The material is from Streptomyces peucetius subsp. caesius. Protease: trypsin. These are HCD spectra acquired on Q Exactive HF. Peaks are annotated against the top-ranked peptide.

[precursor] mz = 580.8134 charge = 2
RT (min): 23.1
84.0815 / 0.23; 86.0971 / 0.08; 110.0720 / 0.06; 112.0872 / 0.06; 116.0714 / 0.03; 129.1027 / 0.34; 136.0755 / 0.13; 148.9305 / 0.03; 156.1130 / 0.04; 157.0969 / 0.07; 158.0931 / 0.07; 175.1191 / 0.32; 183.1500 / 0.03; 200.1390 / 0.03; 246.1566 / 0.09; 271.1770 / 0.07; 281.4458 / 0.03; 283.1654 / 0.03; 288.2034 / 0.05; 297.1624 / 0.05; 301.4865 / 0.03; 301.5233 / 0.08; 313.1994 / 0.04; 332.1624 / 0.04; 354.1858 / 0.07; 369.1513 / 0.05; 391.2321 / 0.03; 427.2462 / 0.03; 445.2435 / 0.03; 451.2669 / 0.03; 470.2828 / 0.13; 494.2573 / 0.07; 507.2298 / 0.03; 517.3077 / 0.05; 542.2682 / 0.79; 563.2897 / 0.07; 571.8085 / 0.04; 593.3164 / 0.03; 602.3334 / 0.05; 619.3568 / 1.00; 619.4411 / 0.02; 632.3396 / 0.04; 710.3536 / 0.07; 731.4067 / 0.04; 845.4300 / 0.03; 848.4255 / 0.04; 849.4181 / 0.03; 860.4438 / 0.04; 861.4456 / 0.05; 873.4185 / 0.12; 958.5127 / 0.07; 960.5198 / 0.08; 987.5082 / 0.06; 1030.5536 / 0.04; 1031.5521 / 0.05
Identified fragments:
  86.0971 immonium L/I
  112.0872 immonium R-NH3
  129.1027 a2+
  136.0755 immonium Y
  157.0969 b2+
  158.0931 y1-NH3+
  175.1191 y1+
  271.1770 y2-NH3+
  288.2034 y2+
  313.1994 b3+
  332.1624 internal PAY
  427.2462 b4+
  445.2435 internal PAYI
  451.2669 y3+
  494.2573 y8-NH3++
  542.2682 b5+
  571.8085 prec-H2O++
  602.3334 y5-NH3+
  619.3568 y5+
  710.3536 b7+
  845.4300 a8+
  848.4255 y7+
  873.4185 b8+
  987.5082 y8-NH3+
Sequence: GVRNDPAYIR
ID confidence: 0.99
Other contenders: none close
Mods: none
Molecular formula: C50H81N17O15
Calculated monoisotopic mass: 1159.6098 Da
Matched intensity: 68%
Cleavages seen: 7 of 9
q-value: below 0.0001
Measured neutral mass: 1159.612 Da
Residues the ladder does not order: G1-V2, P6-A7
Looks chimeric with: KAVEVDATVAR, charge 2, m/z 579.83; its peaks: b2+ 200.1390, y2+ 246.1566, y5+ 517.3077, y6+ 632.3396, y7+ 731.4067, y8+ 860.4438, y10+ 1030.5536